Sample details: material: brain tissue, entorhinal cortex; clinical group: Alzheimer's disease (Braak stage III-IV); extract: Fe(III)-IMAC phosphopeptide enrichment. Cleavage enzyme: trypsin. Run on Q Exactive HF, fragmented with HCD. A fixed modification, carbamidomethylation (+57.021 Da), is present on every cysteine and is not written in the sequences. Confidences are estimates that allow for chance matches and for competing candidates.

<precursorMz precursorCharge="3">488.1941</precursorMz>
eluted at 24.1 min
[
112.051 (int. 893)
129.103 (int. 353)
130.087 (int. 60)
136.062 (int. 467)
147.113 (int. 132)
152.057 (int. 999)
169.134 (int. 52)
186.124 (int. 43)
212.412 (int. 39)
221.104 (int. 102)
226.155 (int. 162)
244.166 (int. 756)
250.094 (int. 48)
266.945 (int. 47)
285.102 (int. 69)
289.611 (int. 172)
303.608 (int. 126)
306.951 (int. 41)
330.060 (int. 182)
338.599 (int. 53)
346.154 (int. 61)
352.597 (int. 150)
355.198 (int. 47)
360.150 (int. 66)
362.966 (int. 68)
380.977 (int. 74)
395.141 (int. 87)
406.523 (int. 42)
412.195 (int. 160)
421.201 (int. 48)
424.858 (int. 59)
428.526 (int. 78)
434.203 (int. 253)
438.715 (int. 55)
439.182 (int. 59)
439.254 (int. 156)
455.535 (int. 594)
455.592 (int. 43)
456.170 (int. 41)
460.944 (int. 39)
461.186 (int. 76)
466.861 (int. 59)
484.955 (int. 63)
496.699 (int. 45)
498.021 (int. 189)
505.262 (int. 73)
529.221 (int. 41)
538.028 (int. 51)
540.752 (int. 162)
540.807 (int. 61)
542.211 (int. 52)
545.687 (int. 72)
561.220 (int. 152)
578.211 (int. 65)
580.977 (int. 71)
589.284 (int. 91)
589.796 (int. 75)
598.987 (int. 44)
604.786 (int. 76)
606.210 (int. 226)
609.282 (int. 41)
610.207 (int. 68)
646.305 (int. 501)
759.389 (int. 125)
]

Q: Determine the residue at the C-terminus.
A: Lysine (K)

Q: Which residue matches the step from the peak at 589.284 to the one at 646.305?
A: The peaks are 57.021 apart, matching glycine (G) with residue mass 57.021.

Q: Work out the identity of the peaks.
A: y1 147.113, y2 244.166, y5 589.284, y6 646.305, y7 759.389, y11 3+ 439.182, b2 285.102, b5 2+ 352.597, b9 2+ 545.687, b10 2+ 610.207, y1-H2O 129.103, y1-NH3 130.087, y2-H2O 226.155, y3-H2O 355.198, y10-H3PO4 2+ 540.752, y11-H3PO4 2+ 609.282, b2-CH4SO 221.104, b5-H3PO4 606.210, b5-H3PO4 2+ 303.608, b6-H3PO4 2+ 360.150, b9-H3PO4 2+ 496.699, b10-H3PO4 2+ 561.220, prec-H3PO4 3+ 455.535, prec-CH4SO 3+ 466.861

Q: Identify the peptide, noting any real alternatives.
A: M[+15.9949]HDS[+79.9663]HLGSEEPK
Probability: 99%